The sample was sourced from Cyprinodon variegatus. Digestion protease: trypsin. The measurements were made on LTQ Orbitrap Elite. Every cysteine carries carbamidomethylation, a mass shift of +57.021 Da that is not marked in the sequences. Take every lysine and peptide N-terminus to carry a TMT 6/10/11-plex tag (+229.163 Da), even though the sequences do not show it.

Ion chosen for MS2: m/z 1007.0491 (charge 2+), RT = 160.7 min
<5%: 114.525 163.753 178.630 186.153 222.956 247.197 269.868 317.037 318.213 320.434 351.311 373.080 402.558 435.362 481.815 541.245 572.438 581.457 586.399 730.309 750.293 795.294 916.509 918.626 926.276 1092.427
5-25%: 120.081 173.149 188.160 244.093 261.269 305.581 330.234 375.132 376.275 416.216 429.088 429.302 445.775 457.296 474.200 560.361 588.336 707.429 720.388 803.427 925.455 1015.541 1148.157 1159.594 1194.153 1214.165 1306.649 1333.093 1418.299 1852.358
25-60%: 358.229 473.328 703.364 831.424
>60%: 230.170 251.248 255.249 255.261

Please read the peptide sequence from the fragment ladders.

In neutral form, the 2+ precursor at m/z 1007.0491 has a mass of 2012.084 Da.

Reading the y ions from the C-terminus, with water plus a proton (19.018) as the start:
y1 376.275: +357.257 = K(+229.16)
y2 473.328: +97.053 = P
y3 560.361: +87.033 = S
y4 707.429: +147.068 = F
Remainder from the last y ion to MH+: 1305.66 = an unread stretch

Reading the b ions from the N-terminus, with a proton (1.007) as the start:
b1 358.229: +357.222 = Q with the terminal +229.16
b2 457.296: +99.067 = V
b3 588.336: +131.040 = M
b4 703.364: +115.028 = D
b5 831.424: +128.060 = Q
b7 1015.541: +184.117 = a gap that fits A + L/I (order open)
b9 1159.594: +144.053 = a gap that fits G + S (order open)

Given the precursor mass, the b ion at 1159.594 and the y ion at 707.429 break bonds that are 147.08 apart: F

Combined: QVMDQ[184.117][144.053]FFSPK. These steps give only the mass of each gap.

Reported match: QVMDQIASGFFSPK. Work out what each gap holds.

184.117: IA, 184.121 by calculation
144.053: SG, 144.053 by calculation
Total: 2012.081 Da calculated, 2012.084 Da from the precursor.

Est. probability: 0.99
Identified fragments: 120.081 (immonium F), 230.170 (intact tag), 330.234 (a1), 358.229 (b1), 375.132 (int(MDQ)), 376.275 (y1), 429.302 (a2), 457.296 (b2), 473.328 (y2), 474.200 (int(VMDQ)), 560.361 (y3), 588.336 (b3), 703.364 (b4), 707.429 (y4), 803.427 (a5), 831.424 (b5), 1015.541 (b7), 1159.594 (b9)